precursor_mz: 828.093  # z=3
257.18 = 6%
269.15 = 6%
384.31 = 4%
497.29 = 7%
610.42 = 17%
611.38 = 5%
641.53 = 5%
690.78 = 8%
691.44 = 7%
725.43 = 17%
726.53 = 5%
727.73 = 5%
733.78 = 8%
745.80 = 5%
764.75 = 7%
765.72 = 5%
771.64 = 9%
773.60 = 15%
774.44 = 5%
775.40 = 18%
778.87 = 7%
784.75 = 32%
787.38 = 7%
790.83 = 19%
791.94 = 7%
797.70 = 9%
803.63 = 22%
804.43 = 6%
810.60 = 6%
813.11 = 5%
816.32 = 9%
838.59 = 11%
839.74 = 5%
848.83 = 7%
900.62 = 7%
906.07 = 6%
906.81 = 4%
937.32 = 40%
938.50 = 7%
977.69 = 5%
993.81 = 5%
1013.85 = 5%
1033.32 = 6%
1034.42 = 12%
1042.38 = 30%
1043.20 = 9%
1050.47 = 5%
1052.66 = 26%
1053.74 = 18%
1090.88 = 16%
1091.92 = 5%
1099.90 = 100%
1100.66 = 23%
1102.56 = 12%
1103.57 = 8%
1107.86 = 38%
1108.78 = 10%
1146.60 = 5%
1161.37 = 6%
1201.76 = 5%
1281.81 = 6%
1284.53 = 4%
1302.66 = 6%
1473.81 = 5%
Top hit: [+57.0215]-NIDGSKDISDVTKDVIDILDHL (70%) / something unlisted (30%)
Neutral mass: 2481.257 Da
Peak annotations:
257.18	a2
269.15	y2
384.31	y3
497.29	y4
610.42	y5
611.38	y5+i
641.53	y11^2
690.78	y12^2
725.43	y6
726.53	y6+i
773.60	b14^2
784.75	b21^3
787.38	b7
838.59	y7
839.74	y7+i
900.62	b8
906.07	y16^2
937.32	b17^2
1013.85	y18^2
1042.38	y19^2
1052.66	y9
1053.74	y9+i
1090.88	y20-18^2
1099.90	y20^2
1102.56	b10
1103.57	b10+i
1107.86	b20^2
1201.76	b11
1281.81	y11
1302.66	b12

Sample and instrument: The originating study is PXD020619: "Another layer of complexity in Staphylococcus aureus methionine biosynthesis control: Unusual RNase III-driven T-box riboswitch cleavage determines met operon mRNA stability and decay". The origin of the sample is Staphylococcus aureus subsp. aureus str. Newman. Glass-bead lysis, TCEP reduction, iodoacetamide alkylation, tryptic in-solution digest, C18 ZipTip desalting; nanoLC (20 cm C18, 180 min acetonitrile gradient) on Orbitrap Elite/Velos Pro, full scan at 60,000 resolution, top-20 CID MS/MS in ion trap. The sample: strain: Newman; material: cells; medium: chemically defined medium without methionine; treatment: methionine addition after methionine deprivation; dose: 10 mM methionine; time: 240 min after methionine addition; method: Orbitrap Elite, label-free. Protease for the digest: trypsin. The spectra were recorded with CID fragmentation. Fragments were measured at unit resolution, so match them within 0.5 m/z.